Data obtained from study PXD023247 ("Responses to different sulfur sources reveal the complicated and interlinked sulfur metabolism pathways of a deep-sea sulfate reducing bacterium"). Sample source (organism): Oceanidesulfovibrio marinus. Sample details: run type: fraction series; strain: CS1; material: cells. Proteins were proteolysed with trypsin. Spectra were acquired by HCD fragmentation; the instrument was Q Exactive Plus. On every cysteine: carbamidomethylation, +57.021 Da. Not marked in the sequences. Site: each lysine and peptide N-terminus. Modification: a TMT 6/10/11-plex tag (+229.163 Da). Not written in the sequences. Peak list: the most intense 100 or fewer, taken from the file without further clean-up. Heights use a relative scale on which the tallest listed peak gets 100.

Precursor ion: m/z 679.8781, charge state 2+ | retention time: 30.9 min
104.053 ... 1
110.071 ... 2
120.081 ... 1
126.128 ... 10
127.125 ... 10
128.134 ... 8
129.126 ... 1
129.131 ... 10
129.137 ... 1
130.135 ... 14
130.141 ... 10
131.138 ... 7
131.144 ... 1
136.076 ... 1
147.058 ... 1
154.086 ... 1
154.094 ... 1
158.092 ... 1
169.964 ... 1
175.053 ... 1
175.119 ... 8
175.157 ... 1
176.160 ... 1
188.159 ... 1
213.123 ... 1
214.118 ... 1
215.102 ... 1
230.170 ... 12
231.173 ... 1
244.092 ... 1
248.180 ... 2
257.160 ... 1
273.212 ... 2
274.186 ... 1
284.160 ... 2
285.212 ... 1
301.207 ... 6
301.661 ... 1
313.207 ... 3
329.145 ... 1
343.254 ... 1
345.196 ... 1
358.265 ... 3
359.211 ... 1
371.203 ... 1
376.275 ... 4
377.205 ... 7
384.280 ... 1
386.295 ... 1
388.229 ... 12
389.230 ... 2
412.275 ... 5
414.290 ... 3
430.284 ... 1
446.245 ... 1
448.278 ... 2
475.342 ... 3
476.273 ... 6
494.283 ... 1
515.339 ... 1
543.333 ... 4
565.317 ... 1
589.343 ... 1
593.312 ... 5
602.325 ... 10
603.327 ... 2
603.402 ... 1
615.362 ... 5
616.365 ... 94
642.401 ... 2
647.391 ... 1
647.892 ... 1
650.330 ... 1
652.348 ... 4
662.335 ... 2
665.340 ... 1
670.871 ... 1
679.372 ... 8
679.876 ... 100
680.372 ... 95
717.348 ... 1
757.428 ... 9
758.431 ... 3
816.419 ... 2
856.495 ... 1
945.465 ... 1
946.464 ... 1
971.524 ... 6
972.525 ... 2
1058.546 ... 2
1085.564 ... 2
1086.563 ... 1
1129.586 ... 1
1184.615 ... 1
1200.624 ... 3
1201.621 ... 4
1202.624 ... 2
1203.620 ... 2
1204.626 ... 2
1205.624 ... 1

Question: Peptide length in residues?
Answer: 10 amino acid residues.

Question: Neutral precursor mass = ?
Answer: 1357.742 Da. Working: subtract the proton mass 1.00728 from the m/z, then multiply by 2.

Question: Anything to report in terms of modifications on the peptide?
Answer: No, none.

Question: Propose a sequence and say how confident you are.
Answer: ALEVDVDNVR
ID confidence: very high, 99%

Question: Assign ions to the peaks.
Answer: 126.128: reporter, 127.125: reporter, 128.134: reporter, 129.126: reporter, 129.131: reporter, 129.137: reporter, 130.135: reporter, 130.141: reporter, 131.138: reporter, 131.144: reporter, 158.092: y1-NH3, 175.119: y1, 230.170: whole tag, 231.173: whole tag iso1, 257.160: y2-NH3, 273.212: a1, 274.186: y2, 301.207: b1, 329.145: int VDN, 371.203: y3-NH3, 386.295: a2, 388.229: y3, 389.230: y3 iso1, 414.290: b2, 515.339: a3, 543.333: b3, 602.325: y5, 603.327: y5 iso1, 642.401: b4, 670.871: precursor-H2O²⁺, 679.876: precursor²⁺, 680.372: precursor²⁺ iso1, 717.348: y6, 757.428: b5, 758.431: b5 iso1, 816.419: y7, 856.495: b6, 945.465: y8, 946.464: y8 iso1, 971.524: b7, 972.525: b7 iso1, 1058.546: y9, 1085.564: b8, 1086.563: b8 iso1

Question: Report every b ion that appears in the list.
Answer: b1, b2, b3, b4, b5, b6, b7 and b8.

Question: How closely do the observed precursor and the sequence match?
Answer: Theory gives m/z 679.8775; the error is then +0.9 ppm.

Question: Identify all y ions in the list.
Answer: y1, y2, y3, y5, y6, y7, y8 and y9.

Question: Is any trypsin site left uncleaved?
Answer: The peptide contains none.